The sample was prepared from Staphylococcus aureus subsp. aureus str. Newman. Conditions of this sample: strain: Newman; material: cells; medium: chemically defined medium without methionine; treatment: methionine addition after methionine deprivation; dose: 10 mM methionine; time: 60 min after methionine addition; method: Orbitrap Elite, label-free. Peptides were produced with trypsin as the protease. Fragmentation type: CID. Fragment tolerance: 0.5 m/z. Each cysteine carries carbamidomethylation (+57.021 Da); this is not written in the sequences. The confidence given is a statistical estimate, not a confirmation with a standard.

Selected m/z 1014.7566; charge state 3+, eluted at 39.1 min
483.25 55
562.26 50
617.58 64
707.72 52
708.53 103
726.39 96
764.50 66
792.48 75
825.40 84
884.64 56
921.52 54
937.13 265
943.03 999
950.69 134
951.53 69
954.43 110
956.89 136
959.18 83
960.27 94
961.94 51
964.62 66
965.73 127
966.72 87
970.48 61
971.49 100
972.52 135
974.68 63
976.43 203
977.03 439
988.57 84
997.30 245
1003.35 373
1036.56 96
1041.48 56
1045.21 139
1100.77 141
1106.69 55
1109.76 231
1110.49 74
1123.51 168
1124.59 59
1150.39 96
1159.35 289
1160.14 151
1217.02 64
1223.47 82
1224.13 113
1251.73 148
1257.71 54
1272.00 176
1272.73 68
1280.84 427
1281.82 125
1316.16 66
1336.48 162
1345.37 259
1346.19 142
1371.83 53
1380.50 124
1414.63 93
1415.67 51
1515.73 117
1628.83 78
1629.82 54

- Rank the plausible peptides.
    DTHENEVESTDEEIYQSEDNHQEHK - firm

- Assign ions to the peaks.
  y(6) (792.48) | y(8) (1036.56) | y(9) (1123.51) | y(11) (1414.63) | y(12)++ (764.50) | y(17)++ (1045.21) | y(18)++ (1109.76) | y(19)++ (1159.35) | y(20)++ (1223.47) | y(21)++ (1280.84) | y(22)++ (1345.37) | y(23)+++ (943.03) | b(4) (483.25) | b(6) (726.39) | b(7) (825.40) | b(8) (954.43) | b(9) (1041.48) | b(11) (1257.71) | b(13) (1515.73) | b(14) (1628.83) | b(23)++ (1380.50) | y(9)-NH3 (1106.69) | y(14)-H2O++ (884.64) | y(18)-H2O++ (1100.77) | y(10) or b(21)++ (1251.73) | y(11) isotope (1415.67) | b(14) isotope (1629.82)

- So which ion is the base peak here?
  m/z 943.03 is assigned as y(23)+++, that is, the last 23 residues (HENEVESTDEEIYQSEDNHQEHK), charge 3+.

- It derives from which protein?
  Cell division protein FtsA (ftsA, P63764), residues 419 to 443.

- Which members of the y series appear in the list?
  y6, y8, y9, y11, y12, y17, y18, y19, y20, y21, y22 and y23.

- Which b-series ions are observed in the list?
  b4, b6, b7, b8, b9, b11, b13, b14 and b23.